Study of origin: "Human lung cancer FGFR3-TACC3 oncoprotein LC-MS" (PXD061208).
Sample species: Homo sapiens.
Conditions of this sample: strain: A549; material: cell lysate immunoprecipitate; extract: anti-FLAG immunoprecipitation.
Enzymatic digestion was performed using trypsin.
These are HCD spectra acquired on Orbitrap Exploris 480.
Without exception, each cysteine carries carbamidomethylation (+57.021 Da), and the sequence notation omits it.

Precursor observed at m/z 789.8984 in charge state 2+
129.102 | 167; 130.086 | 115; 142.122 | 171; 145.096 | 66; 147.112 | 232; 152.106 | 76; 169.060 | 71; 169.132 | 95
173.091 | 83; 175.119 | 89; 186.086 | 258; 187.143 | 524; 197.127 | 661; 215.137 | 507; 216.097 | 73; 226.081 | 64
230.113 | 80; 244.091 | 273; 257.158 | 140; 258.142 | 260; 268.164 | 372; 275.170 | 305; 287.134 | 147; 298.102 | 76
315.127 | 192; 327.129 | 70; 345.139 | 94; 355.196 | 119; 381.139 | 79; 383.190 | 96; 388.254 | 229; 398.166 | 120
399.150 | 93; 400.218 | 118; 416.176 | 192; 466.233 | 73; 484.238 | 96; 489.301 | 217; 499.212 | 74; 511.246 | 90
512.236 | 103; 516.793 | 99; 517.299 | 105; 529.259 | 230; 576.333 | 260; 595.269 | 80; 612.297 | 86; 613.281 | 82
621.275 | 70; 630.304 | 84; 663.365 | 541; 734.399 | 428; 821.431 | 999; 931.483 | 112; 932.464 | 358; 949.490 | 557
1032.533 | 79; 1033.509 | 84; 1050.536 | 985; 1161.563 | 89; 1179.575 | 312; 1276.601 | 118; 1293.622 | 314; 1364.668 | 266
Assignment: LTANETQSASSTLQK
Conf.: 0.99
PTMs: none
Chemical formula: C64H111N19O27
Theoretical neutral mass: 1577.7897 Da
Precursor mass error: -4.7 ppm
Intensity explained: 88%
Backbone bonds with an ion: 13 of 14
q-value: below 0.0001
Protein match: Isoform 6 of Mitogen-activated protein kinase kinase kinase kinase 4 (MAP4K4, O95819-6)
Protein positions: 869-883
Stretches of unproven order: L1-T2
Identified fragments:
821.431 → y8
1050.536 → y10
197.127 → b2-H2O
949.490 → y9
663.365 → y6
187.143 → a2
215.137 → b2
734.399 → y7
268.164 → b3-H2O
932.464 → y9-NH3
1293.622 → y12
1179.575 → y11
275.170 → y2
244.091 → internal NE
1364.668 → y13
258.142 → y2-NH3
576.333 → y5
186.086 → internal AN
147.112 → y1
529.259 → b5
388.254 → y3
489.301 → y4
416.176 → internal TANE
315.127 → internal ANE
129.102 → y1-H2O
287.134 → internal TAN
257.158 → y2-H2O
1276.601 → y12-NH3
400.218 → b4
130.086 → y1-NH3
931.483 → y9-H2O
512.236 → b5-NH3
383.190 → b4-NH3
345.139 → internal NET
511.246 → b5-H2O
1161.563 → y11-H2O
612.297 → b6-H2O
1033.509 → y10-NH3
630.304 → b6
173.091 → internal TA
613.281 → b6-NH3
230.113 → internal TQ
1032.533 → y10-H2O
216.097 → internal QS
327.129 → internal NET-H2O
145.096 → internal TA-CO
226.081 → internal NE-H2O